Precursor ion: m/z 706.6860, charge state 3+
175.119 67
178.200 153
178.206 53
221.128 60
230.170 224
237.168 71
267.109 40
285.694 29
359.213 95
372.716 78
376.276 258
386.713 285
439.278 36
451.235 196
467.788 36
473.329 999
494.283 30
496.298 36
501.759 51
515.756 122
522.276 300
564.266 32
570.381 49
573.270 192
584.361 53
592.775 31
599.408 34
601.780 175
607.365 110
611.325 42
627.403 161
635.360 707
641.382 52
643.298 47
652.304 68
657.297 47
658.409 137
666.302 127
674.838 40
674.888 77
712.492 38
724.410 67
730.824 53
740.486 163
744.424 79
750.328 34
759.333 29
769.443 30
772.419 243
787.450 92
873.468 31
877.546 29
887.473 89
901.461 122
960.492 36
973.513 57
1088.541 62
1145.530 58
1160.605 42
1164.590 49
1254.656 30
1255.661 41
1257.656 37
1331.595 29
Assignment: (tmt)-EYLHEEDGEEGQPK(tmt) - 0.99
Modified residues: a TMT 6/10/11-plex tag on the N-terminus and a TMT 6/10/11-plex tag on K14 | Chemical formula: C86[13C]8H142N20[15N]2O33 | Calculated mass: 2117.0319 Da | Mass error: +2.0 ppm | Explained intensity: 75% | Backbone bonds with an ion: 13 of 13 | Protein match: High mobility group nucleosome-binding domain-containing protein 5 (Hmgn5, Q9JL35) | Residues: 291-304 | Taxon: Mus musculus | Neutral mass: 2117.036 Da | Order taken from the database: none
Peak labels:
175.119 67 unknown
178.200 153 unknown
178.206 53 unknown
221.128 60 unknown
230.170 224 whole tag
237.168 71 y2^2+
267.109 40 int(HE)
285.694 29 unknown
359.213 95 b1
372.716 78 unknown
376.276 258 y1
386.713 285 b4^2+
439.278 36 unknown
451.235 196 b5^2+
467.788 36 unknown
473.329 999 y2
494.283 30 a2
496.298 36 unknown
501.759 51 unknown
515.756 122 b6^2+
522.276 300 b2
564.266 32 b7-18^2+
570.381 49 unknown
573.270 192 b7^2+
584.361 53 y3-17
592.775 31 b8-18^2+
599.408 34 unknown
601.780 175 b8^2+
607.365 110 a3
611.325 42 unknown
627.403 161 unknown
635.360 707 b3
641.382 52 y4-17
643.298 47 unknown
652.304 68 unknown
657.297 47 b9-18^2+
658.409 137 y4
666.302 127 b9^2+
674.838 40 unknown
674.888 77 unknown
712.492 38 unknown
724.410 67 unknown
730.824 53 b10^2+
740.486 163 unknown
744.424 79 a4
750.328 34 b11-18^2+
759.333 29 b11^2+
769.443 30 y5-18
772.419 243 b4
787.450 92 y5
873.468 31 a5
877.546 29 unknown
887.473 89 unknown
901.461 122 b5
960.492 36 unknown
973.513 57 y7
1088.541 62 y8
1145.530 58 b7
1160.605 42 unknown
1164.590 49 unknown
1254.656 30 unknown
1255.661 41 unknown
1257.656 37 unknown
1331.595 29 b9

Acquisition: Sample from Mus musculus. Experimental condition: run type: fraction series; material: liver; genotype: Hlcs floxed; time: 24 h fasted; tmt mix: eGFP-injected control and iCre-injected Hlcs liver knockout; fraction: 5. Digestion of the proteins employed trypsin. Fragmentation was carried out by HCD, with Orbitrap Fusion Lumos as the instrument.